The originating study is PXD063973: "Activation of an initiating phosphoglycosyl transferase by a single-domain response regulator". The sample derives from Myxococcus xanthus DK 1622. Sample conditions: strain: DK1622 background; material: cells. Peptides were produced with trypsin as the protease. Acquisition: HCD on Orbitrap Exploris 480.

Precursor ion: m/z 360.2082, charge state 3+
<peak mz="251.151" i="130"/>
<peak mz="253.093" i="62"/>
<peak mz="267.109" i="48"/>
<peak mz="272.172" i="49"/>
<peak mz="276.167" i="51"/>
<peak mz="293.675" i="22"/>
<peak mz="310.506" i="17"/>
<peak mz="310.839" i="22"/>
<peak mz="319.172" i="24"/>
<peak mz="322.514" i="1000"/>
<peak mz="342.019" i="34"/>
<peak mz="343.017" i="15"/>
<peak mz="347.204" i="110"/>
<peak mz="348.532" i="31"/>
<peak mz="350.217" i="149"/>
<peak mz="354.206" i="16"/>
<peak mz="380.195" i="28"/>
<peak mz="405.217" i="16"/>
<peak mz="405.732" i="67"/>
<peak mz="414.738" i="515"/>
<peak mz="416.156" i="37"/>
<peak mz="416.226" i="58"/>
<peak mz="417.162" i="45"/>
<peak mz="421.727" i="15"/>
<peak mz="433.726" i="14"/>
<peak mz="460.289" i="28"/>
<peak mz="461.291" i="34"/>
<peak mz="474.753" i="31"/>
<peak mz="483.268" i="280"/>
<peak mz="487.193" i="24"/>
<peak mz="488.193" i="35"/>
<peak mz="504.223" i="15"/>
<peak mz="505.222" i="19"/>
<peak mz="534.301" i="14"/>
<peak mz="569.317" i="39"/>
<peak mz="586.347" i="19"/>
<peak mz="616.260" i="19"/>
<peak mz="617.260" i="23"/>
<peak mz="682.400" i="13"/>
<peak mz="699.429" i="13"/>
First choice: LHELGTRPR (99%)
PTMs: none; Error: -1.4 ppm; Bonds covered: 5 of 8; From protein: Molybdopterin oxidoreductase, iron-sulfur binding subunit (MXAN_6079, Q1CZF9); Protein positions: 1029-1037; Organism: Myxococcus xanthus
Peaks accounted for: 272.172 y2 | 586.347 y5 | 293.675 y5 2+ | 699.429 y6 | 350.217 y6 2+ | 414.738 y7 2+ | 483.268 y8 2+ | 322.514 y8 3+ | 251.151 b2 | 380.195 b3 | 569.317 y5-NH3 | 682.400 y6-NH3 | 405.732 y7-H2O 2+ | 474.753 y8-NH3 2+ | 354.206 prec-H2O 3+ | 267.109 HE internal